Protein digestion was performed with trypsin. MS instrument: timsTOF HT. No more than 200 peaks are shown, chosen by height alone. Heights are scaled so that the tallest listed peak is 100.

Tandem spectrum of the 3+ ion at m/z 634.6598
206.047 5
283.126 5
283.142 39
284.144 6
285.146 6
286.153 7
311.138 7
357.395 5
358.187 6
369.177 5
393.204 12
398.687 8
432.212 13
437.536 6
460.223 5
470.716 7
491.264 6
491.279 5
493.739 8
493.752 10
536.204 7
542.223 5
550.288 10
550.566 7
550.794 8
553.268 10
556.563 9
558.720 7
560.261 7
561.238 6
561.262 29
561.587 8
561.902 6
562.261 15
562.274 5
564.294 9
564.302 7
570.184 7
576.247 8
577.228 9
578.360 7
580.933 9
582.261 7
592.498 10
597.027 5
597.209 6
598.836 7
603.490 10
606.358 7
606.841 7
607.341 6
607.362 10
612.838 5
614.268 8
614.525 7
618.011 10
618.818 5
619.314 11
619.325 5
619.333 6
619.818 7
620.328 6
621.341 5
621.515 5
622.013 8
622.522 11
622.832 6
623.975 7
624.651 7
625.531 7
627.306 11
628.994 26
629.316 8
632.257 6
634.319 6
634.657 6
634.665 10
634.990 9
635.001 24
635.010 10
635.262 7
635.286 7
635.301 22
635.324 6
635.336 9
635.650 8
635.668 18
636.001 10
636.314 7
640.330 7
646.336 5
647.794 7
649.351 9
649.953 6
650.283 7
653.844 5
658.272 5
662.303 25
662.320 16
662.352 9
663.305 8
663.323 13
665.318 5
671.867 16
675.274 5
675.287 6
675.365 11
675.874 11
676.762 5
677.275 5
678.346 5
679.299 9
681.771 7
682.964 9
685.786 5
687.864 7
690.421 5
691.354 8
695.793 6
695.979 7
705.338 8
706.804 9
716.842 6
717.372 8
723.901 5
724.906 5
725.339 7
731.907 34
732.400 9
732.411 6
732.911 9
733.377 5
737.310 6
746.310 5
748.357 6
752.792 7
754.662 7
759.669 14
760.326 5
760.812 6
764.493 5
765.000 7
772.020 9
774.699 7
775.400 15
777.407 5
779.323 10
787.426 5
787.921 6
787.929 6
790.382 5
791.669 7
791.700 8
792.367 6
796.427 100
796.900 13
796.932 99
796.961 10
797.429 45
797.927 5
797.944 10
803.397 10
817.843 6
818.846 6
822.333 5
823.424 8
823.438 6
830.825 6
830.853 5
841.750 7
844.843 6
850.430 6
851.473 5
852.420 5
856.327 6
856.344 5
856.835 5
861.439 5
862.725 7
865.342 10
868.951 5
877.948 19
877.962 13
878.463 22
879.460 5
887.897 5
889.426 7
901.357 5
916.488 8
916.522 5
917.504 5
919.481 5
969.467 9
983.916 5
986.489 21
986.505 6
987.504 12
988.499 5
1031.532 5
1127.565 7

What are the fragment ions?
y13²⁺ (796.427), y13²⁺ M+1 (796.932), y13²⁺ M+2 (797.429), a2 (283.142), y12²⁺ (731.907), y4 (561.262), p-NH3³⁺ (628.994), y5 (662.303), y14²⁺ M+1 (878.463), y8 (986.489), y4 M+1 (562.261), y6 (775.400), y3 (432.212), y14²⁺ (877.962), b6-H2O²⁺ (393.204), y11²⁺ (675.365), y9²⁺ (550.288), b6 (803.397), p³⁺ (634.665), b4 (553.268), y8²⁺ (493.752), y8-NH3 (969.467), b11-H2O²⁺ (662.352), b9²⁺ (564.294), y12²⁺ M+2 (732.911), y5 M+1 (663.305), b7 (916.488), y9²⁺ M+1 (550.794), y7 (889.426), y2-NH3 (286.153), b9 (1127.565), b2 (311.138), y13-H2O²⁺ M+1 (787.929), y13-NH3²⁺ (787.921), y12²⁺ M+1 (732.411), a2 M+1 (284.144), y14-H2O²⁺ (868.951), y10²⁺ (618.818), y10²⁺ M+1 (619.325), y13²⁺ M+3 (797.927), y13-H2O²⁺ (787.426)

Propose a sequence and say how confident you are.
FYEILHLPNLTEEQR
Chance of being right: 99%
Could also be: none close